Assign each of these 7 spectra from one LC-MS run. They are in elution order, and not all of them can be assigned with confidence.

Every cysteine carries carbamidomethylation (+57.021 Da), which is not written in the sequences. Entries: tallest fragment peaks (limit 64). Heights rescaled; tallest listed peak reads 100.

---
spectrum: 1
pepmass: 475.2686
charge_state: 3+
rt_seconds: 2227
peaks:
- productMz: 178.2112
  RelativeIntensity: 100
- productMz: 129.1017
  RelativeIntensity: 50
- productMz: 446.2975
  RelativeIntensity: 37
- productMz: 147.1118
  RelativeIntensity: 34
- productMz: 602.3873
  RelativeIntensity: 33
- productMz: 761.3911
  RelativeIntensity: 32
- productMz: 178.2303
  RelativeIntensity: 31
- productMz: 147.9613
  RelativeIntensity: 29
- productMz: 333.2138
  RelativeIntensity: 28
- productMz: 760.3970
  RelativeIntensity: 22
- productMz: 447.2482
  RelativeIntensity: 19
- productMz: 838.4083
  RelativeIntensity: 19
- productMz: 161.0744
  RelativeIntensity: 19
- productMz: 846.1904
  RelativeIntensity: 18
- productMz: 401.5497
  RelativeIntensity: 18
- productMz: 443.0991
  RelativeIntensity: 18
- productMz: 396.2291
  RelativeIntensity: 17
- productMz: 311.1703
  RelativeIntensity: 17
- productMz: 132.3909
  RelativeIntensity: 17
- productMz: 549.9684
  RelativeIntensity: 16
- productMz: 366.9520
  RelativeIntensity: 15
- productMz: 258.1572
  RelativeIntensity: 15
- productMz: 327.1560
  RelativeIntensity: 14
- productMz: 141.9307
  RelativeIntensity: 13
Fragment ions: y1 +K (147.1118) | y3 +SV (333.2138) | y4 +I (446.2975) | y6 +GV (602.3873) | b4++ (311.1703) | y1-H2O (129.1017)
Best hit: KSYK(gg)NSGVISVK (prob. 55%) or K(gg)SYKNSGVISVK (prob. 30%)
Too few site-determining ions to place the modification firmly.
Source protein: Copine-3 (CPNE3, O75131); Observed mass: 1422.784 Da

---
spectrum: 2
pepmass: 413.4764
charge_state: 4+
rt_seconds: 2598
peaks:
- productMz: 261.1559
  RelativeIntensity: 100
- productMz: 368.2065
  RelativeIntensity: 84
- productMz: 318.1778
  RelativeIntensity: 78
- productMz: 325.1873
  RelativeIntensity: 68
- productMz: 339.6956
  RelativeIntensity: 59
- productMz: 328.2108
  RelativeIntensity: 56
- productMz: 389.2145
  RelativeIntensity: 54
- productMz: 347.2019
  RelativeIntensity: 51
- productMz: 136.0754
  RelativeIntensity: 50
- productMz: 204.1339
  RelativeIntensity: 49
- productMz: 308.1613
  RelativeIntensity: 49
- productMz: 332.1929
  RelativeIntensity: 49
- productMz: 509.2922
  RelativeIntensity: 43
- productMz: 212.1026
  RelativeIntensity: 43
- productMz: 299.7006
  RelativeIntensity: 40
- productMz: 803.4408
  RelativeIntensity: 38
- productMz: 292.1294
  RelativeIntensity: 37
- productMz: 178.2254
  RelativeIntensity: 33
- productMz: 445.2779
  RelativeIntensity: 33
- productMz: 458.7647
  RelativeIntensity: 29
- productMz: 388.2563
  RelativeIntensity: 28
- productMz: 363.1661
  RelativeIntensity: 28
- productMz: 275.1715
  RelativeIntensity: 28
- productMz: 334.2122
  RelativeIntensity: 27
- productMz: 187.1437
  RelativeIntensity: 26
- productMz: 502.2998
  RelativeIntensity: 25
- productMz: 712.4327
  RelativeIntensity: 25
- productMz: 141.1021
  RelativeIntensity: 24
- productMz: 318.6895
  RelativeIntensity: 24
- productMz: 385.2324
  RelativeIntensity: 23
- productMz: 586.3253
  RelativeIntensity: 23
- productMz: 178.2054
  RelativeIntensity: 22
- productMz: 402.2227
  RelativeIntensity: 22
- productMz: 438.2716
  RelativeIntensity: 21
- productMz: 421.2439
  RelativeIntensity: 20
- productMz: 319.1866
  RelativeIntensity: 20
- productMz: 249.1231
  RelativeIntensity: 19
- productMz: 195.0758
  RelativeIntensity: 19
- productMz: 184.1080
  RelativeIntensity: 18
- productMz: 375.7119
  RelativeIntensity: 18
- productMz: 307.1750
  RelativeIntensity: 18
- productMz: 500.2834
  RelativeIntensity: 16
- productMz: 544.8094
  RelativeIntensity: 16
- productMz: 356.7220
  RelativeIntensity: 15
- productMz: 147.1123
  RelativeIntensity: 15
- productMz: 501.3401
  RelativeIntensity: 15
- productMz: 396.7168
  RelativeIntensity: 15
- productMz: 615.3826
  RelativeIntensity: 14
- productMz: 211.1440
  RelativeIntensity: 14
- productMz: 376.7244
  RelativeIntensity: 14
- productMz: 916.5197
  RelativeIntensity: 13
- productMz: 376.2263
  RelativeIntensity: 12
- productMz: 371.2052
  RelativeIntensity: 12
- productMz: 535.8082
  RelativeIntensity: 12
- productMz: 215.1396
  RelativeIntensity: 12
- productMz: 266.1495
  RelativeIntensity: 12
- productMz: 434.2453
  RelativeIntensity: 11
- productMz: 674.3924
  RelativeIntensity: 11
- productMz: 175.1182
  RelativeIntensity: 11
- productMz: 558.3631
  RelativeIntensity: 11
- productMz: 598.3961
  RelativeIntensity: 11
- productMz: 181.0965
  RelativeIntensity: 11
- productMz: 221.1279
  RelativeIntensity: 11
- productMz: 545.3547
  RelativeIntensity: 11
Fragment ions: y1 +K (147.1123) | y3 +K(gg)R (545.3547) | y4 +E (674.3924) | y5 +E (803.4408) | y5++ (402.2227) | y6 +L (916.5197) | y6++ (458.7647) | y7++ +T (509.2922) | y8++ +A (544.8094) | b2 +YQ (292.1294) | b3 +A (363.1661) | y7-H2O++ (500.2834) | y8-H2O++ (535.8082) | y9-H2O++ (586.3253) | imm. Y (136.0754)
Best hit: YQAVTATLEEK(gg)RK (prob. 95%)
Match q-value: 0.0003; Observed mass: 1649.876 Da; Residues whose order the peaks leave open: Y1-Q2, V4-T5, K11-R12

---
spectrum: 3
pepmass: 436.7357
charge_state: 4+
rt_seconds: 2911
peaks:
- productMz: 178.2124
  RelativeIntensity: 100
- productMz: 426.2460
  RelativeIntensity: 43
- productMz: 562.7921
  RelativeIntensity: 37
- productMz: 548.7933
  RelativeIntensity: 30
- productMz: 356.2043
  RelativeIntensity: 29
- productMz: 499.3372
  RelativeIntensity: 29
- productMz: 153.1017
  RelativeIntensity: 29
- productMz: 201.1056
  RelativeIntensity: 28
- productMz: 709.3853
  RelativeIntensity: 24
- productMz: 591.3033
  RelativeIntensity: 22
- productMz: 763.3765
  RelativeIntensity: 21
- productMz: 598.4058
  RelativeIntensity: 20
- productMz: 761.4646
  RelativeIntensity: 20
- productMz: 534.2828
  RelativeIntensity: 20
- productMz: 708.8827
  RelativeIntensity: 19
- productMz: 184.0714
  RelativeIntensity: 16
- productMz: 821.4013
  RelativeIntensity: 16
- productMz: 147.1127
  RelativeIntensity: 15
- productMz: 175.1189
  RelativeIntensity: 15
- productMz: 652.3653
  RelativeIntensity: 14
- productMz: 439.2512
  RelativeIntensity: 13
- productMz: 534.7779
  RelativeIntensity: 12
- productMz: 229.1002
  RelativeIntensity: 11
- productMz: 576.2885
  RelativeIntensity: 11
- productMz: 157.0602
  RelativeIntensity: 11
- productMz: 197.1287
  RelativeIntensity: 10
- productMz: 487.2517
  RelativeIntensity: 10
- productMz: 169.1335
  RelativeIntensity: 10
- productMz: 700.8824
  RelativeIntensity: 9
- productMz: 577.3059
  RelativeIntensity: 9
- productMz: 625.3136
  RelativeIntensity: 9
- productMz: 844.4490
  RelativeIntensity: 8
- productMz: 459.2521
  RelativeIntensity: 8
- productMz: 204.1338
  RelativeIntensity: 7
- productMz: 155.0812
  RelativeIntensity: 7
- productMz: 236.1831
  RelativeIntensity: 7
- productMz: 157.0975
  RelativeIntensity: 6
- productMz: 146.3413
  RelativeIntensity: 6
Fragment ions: y1 +K (147.1127) | y4 +VRP (499.3372) | y5 +V (598.4058) | y6 +Y (761.4646) | y11++ (708.8827) | b2 +VP (197.1287) | a2 (169.1335) | y11++ 13C (709.3853)
Best hit: VPMPSNK(gg)DYVVRPK (prob. 90%)
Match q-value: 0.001; Source protein: Protein IWS1 homolog (IWS1, Q96ST2); Observed mass: 1742.914 Da; Residues whose order the peaks leave open: V1-P2, P4-D8, V11-P13

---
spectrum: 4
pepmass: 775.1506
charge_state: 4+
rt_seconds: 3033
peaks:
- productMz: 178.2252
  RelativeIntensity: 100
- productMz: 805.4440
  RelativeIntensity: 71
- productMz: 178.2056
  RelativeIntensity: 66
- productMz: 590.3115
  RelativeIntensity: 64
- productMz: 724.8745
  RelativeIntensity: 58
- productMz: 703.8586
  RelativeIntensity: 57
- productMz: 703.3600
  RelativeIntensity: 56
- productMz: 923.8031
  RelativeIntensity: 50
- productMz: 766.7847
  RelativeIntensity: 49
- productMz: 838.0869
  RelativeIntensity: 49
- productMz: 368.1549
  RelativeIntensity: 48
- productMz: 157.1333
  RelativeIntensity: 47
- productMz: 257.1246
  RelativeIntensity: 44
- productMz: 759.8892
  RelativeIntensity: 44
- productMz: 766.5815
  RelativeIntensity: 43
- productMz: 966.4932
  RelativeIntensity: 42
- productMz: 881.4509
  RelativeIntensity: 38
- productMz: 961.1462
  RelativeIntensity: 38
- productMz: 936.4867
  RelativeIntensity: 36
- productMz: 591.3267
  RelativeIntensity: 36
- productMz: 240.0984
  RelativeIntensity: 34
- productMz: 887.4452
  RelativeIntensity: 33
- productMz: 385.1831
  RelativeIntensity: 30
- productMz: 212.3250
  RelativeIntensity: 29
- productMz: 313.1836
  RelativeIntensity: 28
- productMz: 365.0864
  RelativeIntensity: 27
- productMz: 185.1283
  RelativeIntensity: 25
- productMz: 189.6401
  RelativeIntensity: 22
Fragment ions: y6 (590.3115) | y8 +SK (805.4440) | y14++ (703.3600) | y15++ +L (759.8892) | b2 +AL (185.1283) | b3 +Q (313.1836) | y17-NH3++ (936.4867) | b14-H2O++ (881.4509) | a2 (157.1333) | int. QQQ (385.1831) | y14++ 13C (703.8586)
Best hit: ALQQQQQQQQQK(gg)LSGWGNVSKPSGTTK (prob. 60%) or something else (prob. 40%)
Observed mass: 3096.573 Da

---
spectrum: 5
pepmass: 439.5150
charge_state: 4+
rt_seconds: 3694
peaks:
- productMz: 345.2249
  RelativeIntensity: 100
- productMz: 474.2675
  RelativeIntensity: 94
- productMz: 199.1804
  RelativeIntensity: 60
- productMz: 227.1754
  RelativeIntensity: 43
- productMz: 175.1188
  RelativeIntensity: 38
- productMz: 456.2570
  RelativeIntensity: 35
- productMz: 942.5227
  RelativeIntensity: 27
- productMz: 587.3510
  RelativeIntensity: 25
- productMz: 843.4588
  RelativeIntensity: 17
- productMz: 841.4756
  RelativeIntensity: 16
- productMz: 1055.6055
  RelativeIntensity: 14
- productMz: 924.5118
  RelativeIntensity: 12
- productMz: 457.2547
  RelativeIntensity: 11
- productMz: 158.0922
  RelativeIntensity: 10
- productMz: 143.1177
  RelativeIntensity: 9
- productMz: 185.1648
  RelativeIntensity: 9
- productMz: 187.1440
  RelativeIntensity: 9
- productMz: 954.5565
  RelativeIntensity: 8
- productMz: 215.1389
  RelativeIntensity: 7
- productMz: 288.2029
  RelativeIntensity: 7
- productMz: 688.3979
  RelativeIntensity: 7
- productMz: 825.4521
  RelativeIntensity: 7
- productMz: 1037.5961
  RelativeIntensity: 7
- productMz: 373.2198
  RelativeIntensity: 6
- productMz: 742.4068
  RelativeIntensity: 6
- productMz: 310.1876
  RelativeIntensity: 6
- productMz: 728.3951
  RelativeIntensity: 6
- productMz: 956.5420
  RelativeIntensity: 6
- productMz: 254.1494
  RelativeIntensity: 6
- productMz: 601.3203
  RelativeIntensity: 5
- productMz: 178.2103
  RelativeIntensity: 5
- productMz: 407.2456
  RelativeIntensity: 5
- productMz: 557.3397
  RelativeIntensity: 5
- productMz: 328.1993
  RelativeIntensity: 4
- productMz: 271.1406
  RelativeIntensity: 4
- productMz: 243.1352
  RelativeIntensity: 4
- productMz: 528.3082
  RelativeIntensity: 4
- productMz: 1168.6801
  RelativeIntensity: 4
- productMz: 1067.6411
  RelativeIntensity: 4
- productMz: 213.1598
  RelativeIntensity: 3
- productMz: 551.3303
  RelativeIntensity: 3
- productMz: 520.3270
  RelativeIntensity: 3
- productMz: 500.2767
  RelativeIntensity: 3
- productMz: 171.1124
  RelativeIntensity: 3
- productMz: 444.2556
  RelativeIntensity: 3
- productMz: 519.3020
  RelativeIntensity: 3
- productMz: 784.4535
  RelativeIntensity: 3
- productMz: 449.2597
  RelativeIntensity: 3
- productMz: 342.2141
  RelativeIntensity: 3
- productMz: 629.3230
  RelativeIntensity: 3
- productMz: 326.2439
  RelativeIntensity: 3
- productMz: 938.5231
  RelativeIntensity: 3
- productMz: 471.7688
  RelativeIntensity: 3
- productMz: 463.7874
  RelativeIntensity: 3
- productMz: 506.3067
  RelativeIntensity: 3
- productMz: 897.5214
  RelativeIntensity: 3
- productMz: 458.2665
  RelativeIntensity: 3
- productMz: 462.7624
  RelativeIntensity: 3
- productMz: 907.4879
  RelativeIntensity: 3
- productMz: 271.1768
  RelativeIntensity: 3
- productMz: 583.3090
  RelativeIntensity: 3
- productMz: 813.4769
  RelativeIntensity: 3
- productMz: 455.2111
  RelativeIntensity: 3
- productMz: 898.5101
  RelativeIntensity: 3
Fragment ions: y1 +R (175.1188) | y2 +I (288.2029) | y3 +G (345.2249) | y4 +E (474.2675) | y5 +L (587.3510) | y6 +T (688.3979) | b2 +IL (227.1754) | b3 +V (326.2439) | b7 (954.5565) | b8 +L (1067.6411) | y1-NH3 (158.0922) | y2-NH3 (271.1768) | y3-NH3 (328.1993) | y4-H2O (456.2570) | y7-NH3 (784.4535) | y8-NH3++ (457.2547) | a2 (199.1804) | int. GI-CO (143.1177) | int. GI (171.1124) | int. LV-CO (185.1648) | int. LT-CO (187.1440) | int. LV (213.1598) | int. LT (215.1389) | int. EL (243.1352) | int. VK(gg) (342.2141) | int. K(gg)KEE (629.3230)
Best hit: ILVK(gg)KEELTLEGIR (prob. 50%) or ILVKK(gg)EELTLEGIR (prob. 45%)
Too few site-determining ions to place the modification firmly.
Source protein: Eukaryotic initiation factor 4A-I (EIF4A1, P60842); Observed mass: 1754.031 Da

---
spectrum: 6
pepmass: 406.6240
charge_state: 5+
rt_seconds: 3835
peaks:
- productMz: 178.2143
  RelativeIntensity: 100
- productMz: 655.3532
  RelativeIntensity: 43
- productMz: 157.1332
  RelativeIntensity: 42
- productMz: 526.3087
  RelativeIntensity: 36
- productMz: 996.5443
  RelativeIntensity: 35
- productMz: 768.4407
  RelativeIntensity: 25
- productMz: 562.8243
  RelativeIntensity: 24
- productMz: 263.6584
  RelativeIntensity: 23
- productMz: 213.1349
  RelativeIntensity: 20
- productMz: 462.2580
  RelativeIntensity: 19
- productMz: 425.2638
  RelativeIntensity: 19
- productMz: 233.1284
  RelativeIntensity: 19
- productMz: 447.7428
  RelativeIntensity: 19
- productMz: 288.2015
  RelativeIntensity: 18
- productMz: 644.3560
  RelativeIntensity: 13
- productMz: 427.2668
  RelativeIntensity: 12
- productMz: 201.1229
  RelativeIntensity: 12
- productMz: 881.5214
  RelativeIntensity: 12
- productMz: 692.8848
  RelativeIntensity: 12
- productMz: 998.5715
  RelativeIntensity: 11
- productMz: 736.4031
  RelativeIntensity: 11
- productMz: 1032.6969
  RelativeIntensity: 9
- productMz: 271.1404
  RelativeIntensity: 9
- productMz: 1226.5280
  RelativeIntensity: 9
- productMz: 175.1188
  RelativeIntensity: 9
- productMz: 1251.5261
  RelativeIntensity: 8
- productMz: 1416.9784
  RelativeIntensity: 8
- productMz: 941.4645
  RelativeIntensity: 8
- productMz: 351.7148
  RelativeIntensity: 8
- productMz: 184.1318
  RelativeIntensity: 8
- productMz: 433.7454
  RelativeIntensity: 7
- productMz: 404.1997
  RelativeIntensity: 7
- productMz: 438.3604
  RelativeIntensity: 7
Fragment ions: y1 +R (175.1188) | y2 +L (288.2015) | y3 +H (425.2638) | y3++ (213.1349) | y4 +T (526.3087) | y4++ (263.6584) | y5 +E (655.3532) | y6 +L (768.4407) | y7 +I (881.5214) | y8 +D (996.5443) | y9++ +K (562.8243) | y10++ +Y (644.3560) | y11++ +P (692.8848) | y11+++ (462.2580) | y12++ +S (736.4031) | b3 +ALK(gg) (427.2668) | b4-NH3++ (271.1404) | a2 (157.1332)
Best hit: ALK(gg)MSPYKDILETHLR (prob. 99%)
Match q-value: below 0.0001; Source protein: DNA-dependent protein kinase catalytic subunit (PRKDC, P78527); Observed mass: 2028.084 Da; Residues whose order the peaks leave open: A1-K3

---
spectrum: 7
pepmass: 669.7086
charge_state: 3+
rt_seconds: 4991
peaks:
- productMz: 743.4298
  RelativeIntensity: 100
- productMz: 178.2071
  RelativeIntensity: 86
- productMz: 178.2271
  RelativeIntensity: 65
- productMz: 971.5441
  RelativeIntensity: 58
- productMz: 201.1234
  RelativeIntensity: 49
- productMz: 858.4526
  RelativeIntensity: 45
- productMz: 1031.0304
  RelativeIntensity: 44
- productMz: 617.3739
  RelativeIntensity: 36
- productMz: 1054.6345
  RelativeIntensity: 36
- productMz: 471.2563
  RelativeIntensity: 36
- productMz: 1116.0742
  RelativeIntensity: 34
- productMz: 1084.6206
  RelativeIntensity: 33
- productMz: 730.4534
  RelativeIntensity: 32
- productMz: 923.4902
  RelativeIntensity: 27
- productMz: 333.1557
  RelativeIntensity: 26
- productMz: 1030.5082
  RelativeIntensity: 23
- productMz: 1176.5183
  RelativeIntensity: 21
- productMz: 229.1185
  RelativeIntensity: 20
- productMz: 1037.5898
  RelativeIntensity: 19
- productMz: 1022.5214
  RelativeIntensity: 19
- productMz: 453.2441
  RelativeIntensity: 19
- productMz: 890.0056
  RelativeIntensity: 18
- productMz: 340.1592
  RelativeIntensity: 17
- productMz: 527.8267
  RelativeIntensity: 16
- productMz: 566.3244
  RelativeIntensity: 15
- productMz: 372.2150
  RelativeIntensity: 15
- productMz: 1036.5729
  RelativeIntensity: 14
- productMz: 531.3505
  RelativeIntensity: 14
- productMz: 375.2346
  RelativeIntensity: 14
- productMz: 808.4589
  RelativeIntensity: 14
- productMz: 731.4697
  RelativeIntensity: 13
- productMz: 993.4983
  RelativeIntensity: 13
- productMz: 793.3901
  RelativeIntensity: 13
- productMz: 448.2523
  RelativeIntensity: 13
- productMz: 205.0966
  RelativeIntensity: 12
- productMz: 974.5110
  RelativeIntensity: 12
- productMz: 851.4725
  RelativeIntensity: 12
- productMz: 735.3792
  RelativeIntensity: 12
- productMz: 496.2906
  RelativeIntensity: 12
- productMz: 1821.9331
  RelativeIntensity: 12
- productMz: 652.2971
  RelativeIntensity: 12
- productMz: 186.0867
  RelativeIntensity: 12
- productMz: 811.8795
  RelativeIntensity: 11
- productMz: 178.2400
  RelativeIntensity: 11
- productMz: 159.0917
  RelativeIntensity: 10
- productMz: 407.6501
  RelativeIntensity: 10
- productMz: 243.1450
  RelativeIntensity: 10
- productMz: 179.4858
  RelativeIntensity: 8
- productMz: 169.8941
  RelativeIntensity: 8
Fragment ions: y5 (531.3505) | y7 +PD (743.4298) | y7++ (372.2150) | y8 +D (858.4526) | y9 +L (971.5441) | y10 +L (1084.6206) | y15++ (890.0056) | b2 +DI (229.1185) | b3 +K(gg) (471.2563) | b7 (923.4902) | b8 +L (1036.5729) | b3-H2O (453.2441) | b6-NH3 (793.3901) | b9-H2O++ (566.3244) | a2 (201.1234) | int. PQN (340.1592)
Best hit: DIK(gg)PQNLLLDPDTAVLK (prob. 90%)
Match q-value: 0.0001; Source protein: Glycogen synthase kinase-3 beta (GSK3B, P49841); Observed mass: 2006.104 Da; Residues whose order the peaks leave open: D1-I2, P4-L7, P11-D12, T13-K17

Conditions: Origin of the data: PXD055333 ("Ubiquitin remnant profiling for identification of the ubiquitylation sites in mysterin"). The material is from Homo sapiens. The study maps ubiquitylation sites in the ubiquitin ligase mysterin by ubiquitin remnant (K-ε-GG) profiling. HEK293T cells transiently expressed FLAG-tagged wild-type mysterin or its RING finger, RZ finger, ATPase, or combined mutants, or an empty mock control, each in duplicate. Sample conditions: strain: HEK293T; material: cells; genotype: mysterin RING finger mutant (H4014N) overexpression; extract: K-ε-GG ubiquitin remnant peptide enrichment. The proteins were cleaved with trypsin. The instrument in this experiment was Orbitrap Fusion Lumos; ions were fragmented by HCD.